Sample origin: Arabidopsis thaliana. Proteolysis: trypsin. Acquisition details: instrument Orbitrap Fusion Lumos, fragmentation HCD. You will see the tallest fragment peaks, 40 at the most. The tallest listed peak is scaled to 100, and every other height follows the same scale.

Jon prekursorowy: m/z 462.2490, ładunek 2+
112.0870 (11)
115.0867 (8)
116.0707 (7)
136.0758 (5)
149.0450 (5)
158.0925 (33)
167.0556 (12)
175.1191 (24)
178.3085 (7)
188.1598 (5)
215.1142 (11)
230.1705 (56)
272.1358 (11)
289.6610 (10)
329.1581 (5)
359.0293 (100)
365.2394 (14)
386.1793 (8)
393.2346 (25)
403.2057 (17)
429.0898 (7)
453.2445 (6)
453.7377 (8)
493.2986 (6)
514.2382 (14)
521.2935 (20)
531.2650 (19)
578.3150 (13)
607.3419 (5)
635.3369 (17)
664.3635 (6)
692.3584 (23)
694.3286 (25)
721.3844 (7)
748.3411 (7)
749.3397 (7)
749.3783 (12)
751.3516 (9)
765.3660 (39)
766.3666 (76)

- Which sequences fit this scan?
  [+229.1629]-YQGGGGR
Match confidence: very high, 99%
Lower-ranked matches: nothing close

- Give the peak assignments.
  112.09  imm(R-17)
136.08  imm(Y)
158.09  y1-17
175.12  y1
215.11  y2-17
230.17  intact tag
272.14  y3-17
329.16  y4-17
365.24  a1
386.18  y5-17
393.23  b1
403.21  y5
453.24  prec-18^2
453.74  prec-17^2
493.30  a2
514.24  y6-17
521.29  b2
531.27  y6
578.32  b3
607.34  a4
635.34  b4
664.36  a5
692.36  b5
721.38  a6
749.38  b6

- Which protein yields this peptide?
  Glycine-rich protein 3 short isoform (GRP3S, Q9ZSJ6), residues 66 to 72 (shared; other genes: 6).

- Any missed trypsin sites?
  No.